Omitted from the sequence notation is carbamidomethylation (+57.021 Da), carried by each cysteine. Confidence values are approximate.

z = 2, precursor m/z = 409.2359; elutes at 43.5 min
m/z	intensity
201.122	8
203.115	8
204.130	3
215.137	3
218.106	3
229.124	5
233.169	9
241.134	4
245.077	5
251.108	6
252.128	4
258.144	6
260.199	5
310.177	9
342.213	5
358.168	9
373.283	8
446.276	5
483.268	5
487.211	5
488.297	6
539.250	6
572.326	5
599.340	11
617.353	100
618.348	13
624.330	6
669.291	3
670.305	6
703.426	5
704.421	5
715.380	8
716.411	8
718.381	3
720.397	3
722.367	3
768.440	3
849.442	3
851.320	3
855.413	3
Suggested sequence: TVEDLLK
Est. probability: 80%
Assigned peaks: {"y(2)": 260.199, "y(3)": 373.283, "y(5)": 617.353, "y(6)": 716.411, "b(2)": 201.122, "y(5)-H2O": 599.340, "ED internal": 245.077}

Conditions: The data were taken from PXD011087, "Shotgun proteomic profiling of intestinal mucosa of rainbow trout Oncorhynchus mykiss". The sample was sourced from Oncorhynchus mykiss. Experimental condition: material: posterior intestinal mucosa; treatment: Yersinia ruckeri biotype 1 (CSF007-82) bath exposure; time: 3 days post exposure; extract: FASP tryptic digest. The protein sample was treated with trypsin for digestion. Analysis was carried out on TripleTOF 5600.